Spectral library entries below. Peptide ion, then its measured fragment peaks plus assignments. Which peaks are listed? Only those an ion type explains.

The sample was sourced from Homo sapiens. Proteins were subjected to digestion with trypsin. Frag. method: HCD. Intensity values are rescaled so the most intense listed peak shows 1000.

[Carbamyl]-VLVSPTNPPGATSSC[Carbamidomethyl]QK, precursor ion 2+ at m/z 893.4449
115.09 (74) a(1)+, 129.10 (135) y(1)-H2O+, 130.09 (25) y(1)-NH3+, 143.08 (233) b(1)+, 147.11 (80) y(1)+,
155.08 (23) internal PG, 181.10 (55) internal PT-H2O, 185.17 (29) internal LV-CO, 187.11 (81) internal VS, 199.11 (73) internal PT,
213.16 (60) internal LV, 228.17 (25) a(2)+, 256.17 (639) b(2)+, 275.17 (29) y(2)+, 295.14 (152) internal PTN-H2O,
300.19 (117) internal LVS, 313.15 (149) internal PTN, 355.23 (284) b(3)+, 400.19 (81) internal SPTN, 435.21 (24) y(3)+,
442.27 (133) b(4)+, 516.74 (173) y(10)++, 522.24 (25) y(4)+, 609.27 (66) y(5)+, 672.82 (34) y(13)++,
710.32 (31) y(6)+, 838.38 (89) y(8)+, 935.43 (199) y(9)+, 1014.48 (53) y(10)-H2O+, 1032.48 (1000) y(10)+,
1146.53 (78) y(11)+, 1327.59 (27) y(13)-NH3+, 1344.62 (202) y(13)+, 1431.66 (109) y(14)+
Certainty: firm, 99%

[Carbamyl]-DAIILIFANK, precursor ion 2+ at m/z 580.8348
120.08 (300) immonium F, 129.10 (282) y(1)-H2O+, 130.09 (87) y(1)-NH3+, 131.05 (62) a(1)+, 147.11 (150) y(1)+,
157.13 (112) internal AI-CO, 159.04 (147) b(1)+, 185.13 (68) internal AI, 199.18 (266) internal II-CO, 202.08 (88) a(2)+,
212.07 (75) b(2)-H2O+, 219.11 (64) internal FA, 227.18 (433) internal II, 230.08 (1000) b(2)+, 244.13 (110) y(2)-NH3+,
261.16 (398) y(2)+, 298.21 (55) internal AII, 315.17 (458) a(3)+, 325.15 (32) b(3)-H2O+, 332.19 (456) y(3)+,
333.15 (61) internal FAN, 340.26 (140) internal IIL, 343.16 (923) b(3)+, 374.25 (140) internal LIF, 445.28 (124) internal LIFA,
456.24 (329) b(4)+, 462.24 (73) y(4)-NH3+, 479.26 (628) y(4)+, 487.33 (32) internal ILIF, 569.33 (100) b(5)+,
592.34 (423) y(5)+, 664.40 (30) b(6)-H2O+, 705.43 (603) y(6)+, 818.51 (682) y(7)+
Certainty: good, 90%
Close rivals: [Carbamyl]-DALLLIFANK [speculative, 5%]

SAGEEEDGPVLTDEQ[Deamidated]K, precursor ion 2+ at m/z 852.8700
129.10 (369) y(1)-H2O+, 130.09 (147) y(1)-NH3+, 131.08 (219) a(2)+, 147.11 (344) y(1)+, 159.08 (404) b(2)+,
187.07 (522) internal GE, 216.10 (381) b(3)+, 217.08 (98) internal TD, 241.08 (144) internal EE-H2O, 258.11 (252) internal AGE,
258.15 (97) y(2)-H2O+, 259.09 (374) internal EE, 276.16 (79) y(2)+, 316.11 (283) internal GEE, 327.13 (204) b(4)-H2O+,
345.14 (244) b(4)+, 456.17 (233) b(5)-H2O+, 474.19 (108) b(5)+, 520.22 (143) y(4)+, 621.27 (571) y(5)+,
734.36 (779) y(6)+, 844.36 (139) precursor-NH3++, 930.47 (318) y(8)+, 987.50 (1000) y(9)+, 1085.50 (98) y(10)-NH3+,
1102.53 (642) y(10)+, 1231.57 (352) y(11)+, 1360.62 (229) y(12)+, 1361.61 (252) y(12)+ M+1
Certainty: firm, 99%